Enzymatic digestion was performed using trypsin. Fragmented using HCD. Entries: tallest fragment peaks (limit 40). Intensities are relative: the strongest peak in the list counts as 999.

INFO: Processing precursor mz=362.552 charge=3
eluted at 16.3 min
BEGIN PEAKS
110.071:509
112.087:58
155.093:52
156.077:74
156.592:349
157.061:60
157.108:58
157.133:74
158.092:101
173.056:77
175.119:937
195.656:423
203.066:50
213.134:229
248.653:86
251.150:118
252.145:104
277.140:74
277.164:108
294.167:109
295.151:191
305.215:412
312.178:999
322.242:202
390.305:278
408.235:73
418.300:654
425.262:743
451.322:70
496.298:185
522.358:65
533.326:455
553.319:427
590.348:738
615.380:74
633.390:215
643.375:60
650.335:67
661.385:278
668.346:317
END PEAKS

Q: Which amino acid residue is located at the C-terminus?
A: Arginine [R].

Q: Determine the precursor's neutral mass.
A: 1084.634 Da, where the mass equals 3 times (m/z − 1.00728).

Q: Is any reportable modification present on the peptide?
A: Yes, the peptide carries a TMTpro tag on the N-terminus.

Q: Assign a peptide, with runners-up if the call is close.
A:
#1 (tmtpro)-IDGALHR (secure, 99%)

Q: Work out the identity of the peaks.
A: 175.12 is y(1), 312.18 is y(2), 156.59 is y(2)²⁺, 425.26 is y(3), 213.13 is y(3)²⁺, 496.30 is y(4), 248.65 is y(4)²⁺, 553.32 is y(5), 277.16 is y(5)²⁺, 668.35 is y(6), 418.30 is b(1), 533.33 is b(2), 590.35 is b(3), 661.39 is b(4), 157.11 is y(1)-H2O, 158.09 is y(1)-NH3, 294.17 is y(2)-H2O, 295.15 is y(2)-NH3, 408.24 is y(3)-NH3, 650.34 is y(6)-H2O, 643.38 is b(4)-H2O, 390.31 is a(1), 633.39 is a(4), 173.06 is internal-DG, 251.15 is internal-LH, 110.07 is immonium H, 112.09 is immonium R-NH3, 305.22 is tag ion

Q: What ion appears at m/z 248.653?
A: The peak at m/z 248.653 is assigned to y(4)²⁺, which represents the last 4 residues (ALHR), charge 2+.

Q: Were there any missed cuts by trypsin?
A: No.

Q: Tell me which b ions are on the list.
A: b1, b2, b3 and b4.